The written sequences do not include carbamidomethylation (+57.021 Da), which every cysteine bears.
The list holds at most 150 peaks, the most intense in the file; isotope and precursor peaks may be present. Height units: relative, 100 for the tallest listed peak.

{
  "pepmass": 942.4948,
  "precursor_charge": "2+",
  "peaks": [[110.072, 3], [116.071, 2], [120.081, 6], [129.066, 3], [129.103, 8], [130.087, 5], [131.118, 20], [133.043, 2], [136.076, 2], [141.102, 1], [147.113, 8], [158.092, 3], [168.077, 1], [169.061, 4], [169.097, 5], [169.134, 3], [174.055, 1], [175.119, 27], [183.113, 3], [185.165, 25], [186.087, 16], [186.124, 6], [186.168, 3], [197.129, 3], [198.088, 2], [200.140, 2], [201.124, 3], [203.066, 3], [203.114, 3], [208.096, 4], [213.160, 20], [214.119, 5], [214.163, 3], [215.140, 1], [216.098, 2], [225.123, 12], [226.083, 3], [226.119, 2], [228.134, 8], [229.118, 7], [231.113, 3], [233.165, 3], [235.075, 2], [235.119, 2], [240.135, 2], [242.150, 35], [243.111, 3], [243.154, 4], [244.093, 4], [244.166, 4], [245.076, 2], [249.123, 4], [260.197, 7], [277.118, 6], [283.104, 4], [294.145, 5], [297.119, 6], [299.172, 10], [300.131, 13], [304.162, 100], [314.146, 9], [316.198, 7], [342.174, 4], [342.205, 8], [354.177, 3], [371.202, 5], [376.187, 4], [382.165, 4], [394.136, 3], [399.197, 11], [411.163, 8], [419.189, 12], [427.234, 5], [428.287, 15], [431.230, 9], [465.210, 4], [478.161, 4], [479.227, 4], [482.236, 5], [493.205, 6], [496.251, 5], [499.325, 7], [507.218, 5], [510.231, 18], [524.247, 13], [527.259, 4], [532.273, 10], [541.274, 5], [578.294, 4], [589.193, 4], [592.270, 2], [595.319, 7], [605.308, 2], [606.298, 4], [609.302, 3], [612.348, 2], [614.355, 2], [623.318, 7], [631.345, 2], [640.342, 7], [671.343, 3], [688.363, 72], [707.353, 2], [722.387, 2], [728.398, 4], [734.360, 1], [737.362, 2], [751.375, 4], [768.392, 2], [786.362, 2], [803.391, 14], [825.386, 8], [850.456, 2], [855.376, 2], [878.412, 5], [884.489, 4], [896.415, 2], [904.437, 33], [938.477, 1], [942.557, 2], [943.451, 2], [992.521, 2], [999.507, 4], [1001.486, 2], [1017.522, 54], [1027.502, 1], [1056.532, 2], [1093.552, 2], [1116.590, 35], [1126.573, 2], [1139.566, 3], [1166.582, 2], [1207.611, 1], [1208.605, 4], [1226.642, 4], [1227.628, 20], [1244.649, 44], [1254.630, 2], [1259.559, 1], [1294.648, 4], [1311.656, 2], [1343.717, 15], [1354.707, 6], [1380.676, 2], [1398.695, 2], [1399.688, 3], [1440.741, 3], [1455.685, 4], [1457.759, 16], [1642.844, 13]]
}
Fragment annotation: y(1) +R = 175.12 | y(2) +E = 304.16 | y(3) +D = 419.19 | y(4) +I = 532.27 | y(5) +V = 631.35 | y(6) +G = 688.36 | y(7) +D = 803.39 | y(8) +T = 904.44 | y(9) +L = 1017.52 | y(10) +V = 1116.59 | y(11) +Q = 1244.65 | y(12) +V = 1343.72 | y(13) +N = 1457.76 | y(15) +GQ = 1642.84 | b(2) +LQ = 242.15 | b(3) +G = 299.17 | b(4) +Q = 427.23 | b(5) +N = 541.27 | b(6) +V = 640.34 | y(1)-NH3 = 158.09 | y(6)-NH3 = 671.34 | y(7)-NH3 = 786.36 | y(9)-H2O = 999.51 | y(11)-H2O = 1226.64 | y(11)-NH3 = 1227.63 | y(13)-NH3 = 1440.74 | b(2)-NH3 = 225.12 | b(5)-NH3 = 524.25 | b(6)-NH3 = 623.32 | b(7)-NH3 = 751.38 | a(6) = 612.35 | internal-VL-CO = 185.17 | internal-QG = 186.09 | internal-NV-CO = 186.12 | internal-LT-H2O = 197.13 | internal-VQ-CO = 200.14 | internal-ID-CO = 201.12 | internal-VL = 213.16 | internal-NV = 214.12 | internal-LT = 215.14 | internal-VQ = 228.13 | internal-ID = 229.12 | internal-QN = 243.11 | internal-DE = 245.08 | internal-GQN = 300.13 | internal-QGQ = 314.15 | internal-QNV = 342.17 | internal-GQNV = 399.20 | internal-VL-CO M+1 = 186.17 | internal-VL M+1 = 214.16 | b(2) M+1 = 243.15
Proposed sequence: LQGQNVQVLTDGVIDER (99%)
PTMs: none | Theoretical neutral mass: 1882.9749 Da | Mass error: +0.1 ppm | Intensity explained: 65% | Observed mass: 1882.975 Da | Stretches of unproven order: L1-Q2

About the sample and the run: The study's record names Spodoptera frugiperda and Trichoplusia ni. The proteins underwent trypsin digestion. The software merged each recognised isotope cluster into one peak at charge 1.